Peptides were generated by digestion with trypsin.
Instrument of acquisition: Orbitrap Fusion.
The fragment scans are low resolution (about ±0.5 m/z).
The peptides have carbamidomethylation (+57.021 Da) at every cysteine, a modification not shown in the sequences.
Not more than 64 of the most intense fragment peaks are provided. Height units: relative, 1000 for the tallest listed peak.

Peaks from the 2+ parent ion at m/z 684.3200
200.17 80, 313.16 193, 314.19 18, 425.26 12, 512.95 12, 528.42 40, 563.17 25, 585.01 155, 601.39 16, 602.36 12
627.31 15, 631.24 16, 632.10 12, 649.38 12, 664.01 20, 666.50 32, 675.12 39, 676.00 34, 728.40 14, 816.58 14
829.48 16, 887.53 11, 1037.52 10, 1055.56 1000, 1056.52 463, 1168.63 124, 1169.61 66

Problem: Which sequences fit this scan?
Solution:
* AQIPETTSDYDK | 99%

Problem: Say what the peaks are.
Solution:
y3+	425.26
y5+	627.31
y9+	1055.56
y9++	528.42
y10+	1168.63
y10++	585.01
b2+	200.17
b3+	313.16
y9-H2O+	1037.52
y9+ isotope	1056.52
y10+ isotope	1169.61

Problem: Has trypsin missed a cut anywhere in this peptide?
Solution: None present.

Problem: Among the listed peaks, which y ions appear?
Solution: y3, y5, y9 and y10.

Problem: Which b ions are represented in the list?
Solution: b2 and b3.